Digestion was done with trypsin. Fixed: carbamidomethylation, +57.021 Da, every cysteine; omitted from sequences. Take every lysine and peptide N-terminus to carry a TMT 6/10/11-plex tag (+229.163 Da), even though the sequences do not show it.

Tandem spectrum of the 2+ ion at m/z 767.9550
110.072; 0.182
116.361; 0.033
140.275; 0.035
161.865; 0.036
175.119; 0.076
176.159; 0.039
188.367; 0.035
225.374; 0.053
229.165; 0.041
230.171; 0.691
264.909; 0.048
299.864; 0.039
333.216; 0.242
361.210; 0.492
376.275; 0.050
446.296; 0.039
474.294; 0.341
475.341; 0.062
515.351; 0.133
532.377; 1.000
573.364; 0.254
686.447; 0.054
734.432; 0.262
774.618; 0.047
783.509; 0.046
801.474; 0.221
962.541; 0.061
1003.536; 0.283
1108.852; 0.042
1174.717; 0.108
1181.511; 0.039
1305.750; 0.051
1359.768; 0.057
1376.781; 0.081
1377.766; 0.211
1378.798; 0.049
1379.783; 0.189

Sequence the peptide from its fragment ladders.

Precursor m/z = 767.9550, charge = 2+, neutral mass = 1533.895 Da.

y ladder as read from the C-terminus, with water plus a proton (19.018) as the base:
y1 175.119: +156.101 = R
y2 532.377: +357.258 = K(+229.16)
y4 734.432: +202.055 = a gap, perhaps D + S
y6 962.541: +228.109 = a gap, perhaps D + L/I, or E + V, or M + P
What remains between the final y ion and the whole peptide (MH+)? 572.36 = a gap (residues unknown)

b ions in order from the N-terminus, measured from a proton (1.007):
b1 361.210: +360.203 = M with the terminal +229.16
b2 474.294: +113.084 = L/I
b3 573.364: +99.070 = V
b4 686.447: +113.083 = L/I
b5 801.474: +115.027 = D
b7 1003.536: +202.062 = a gap, perhaps A + M, or D + S
From the last b ion to the whole peptide (MH+, less water): 513.36 = a gap, perhaps K(+229.16) + R

Together the steps give MLVLD(202.062 Da)KR, with each open stretch written as its mass. L stands for leucine or isoleucine, which have the same mass.

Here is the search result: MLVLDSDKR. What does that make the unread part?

SD accounts for the 202.062 gap (calc. 202.059).
Peptide mass: 1533.895 Da (calculated).

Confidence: very strong
Annotated peaks: [(175.12, "y1"), (230.17, "cleaved tag"), (333.22, "a1"), (361.21, "b1"), (446.30, "a2"), (474.29, "b2"), (515.35, "y2-NH3"), (532.38, "y2"), (573.36, "b3"), (686.45, "b4"), (734.43, "y4"), (801.47, "b5"), (962.54, "y6"), (1003.54, "b7")]